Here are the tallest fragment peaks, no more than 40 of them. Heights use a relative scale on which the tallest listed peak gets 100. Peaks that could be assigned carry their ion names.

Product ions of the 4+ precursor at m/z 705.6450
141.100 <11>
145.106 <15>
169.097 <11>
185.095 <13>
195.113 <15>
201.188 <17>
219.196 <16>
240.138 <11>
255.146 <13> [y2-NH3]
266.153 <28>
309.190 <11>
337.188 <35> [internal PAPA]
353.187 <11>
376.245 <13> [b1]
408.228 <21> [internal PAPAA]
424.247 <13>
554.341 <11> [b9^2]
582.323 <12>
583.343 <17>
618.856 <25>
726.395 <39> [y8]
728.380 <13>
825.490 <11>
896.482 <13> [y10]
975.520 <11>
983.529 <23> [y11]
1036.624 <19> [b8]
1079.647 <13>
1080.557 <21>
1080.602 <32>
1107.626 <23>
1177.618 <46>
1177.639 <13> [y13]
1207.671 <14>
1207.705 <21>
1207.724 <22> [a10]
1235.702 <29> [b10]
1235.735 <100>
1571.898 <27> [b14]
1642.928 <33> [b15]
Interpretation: [+304.2054]-AAPRPAPAAQPPAAAPPSAVGSPAAAPR
Chance of being right: 0.90
Explained intensity: 37%
Backbone bonds with an ion: 9 of 27
Neutral mass: 2818.551 Da
Order not fixed by the main ion series: A2-A8, P11-A14, A19-V20, G21-R28

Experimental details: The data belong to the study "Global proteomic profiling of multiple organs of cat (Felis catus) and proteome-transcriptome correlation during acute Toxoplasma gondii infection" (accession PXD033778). Species of origin: Felis catus. Recorded for this sample: time: 7 days post-infection. enzyme=trypsin. The instrument was TripleTOF 5600.